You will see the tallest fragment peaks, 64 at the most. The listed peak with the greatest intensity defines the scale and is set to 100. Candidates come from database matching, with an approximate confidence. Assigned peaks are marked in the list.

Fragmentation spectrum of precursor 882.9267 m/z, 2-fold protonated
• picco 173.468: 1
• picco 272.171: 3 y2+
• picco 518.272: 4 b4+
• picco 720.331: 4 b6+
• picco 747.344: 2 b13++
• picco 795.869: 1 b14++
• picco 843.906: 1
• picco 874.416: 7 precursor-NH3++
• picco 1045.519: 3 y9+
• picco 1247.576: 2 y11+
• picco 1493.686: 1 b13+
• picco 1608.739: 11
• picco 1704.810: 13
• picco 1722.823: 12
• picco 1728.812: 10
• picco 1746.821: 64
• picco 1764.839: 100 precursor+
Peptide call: VRFDSDAASQRMEPR
Conf.: 90%
Modified residues: none
Elemental formula: C72H117N25O25S
Precursor mass error: +0.9 ppm
Explained intensity: 53%
Taxon: Homo sapiens
Precursor neutral mass: 1763.839 Da

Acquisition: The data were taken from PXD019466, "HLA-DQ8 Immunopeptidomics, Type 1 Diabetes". The material is from Homo sapiens. The sample: material: B lymphoblastoid cells (EBV-transformed), HLA-DQ8 immunopurified peptides; extract: anti-HLA-DQ immunoaffinity, acid elution. Digestion: none; peptides measured without protease treatment. The mass spectrometer was Orbitrap Fusion.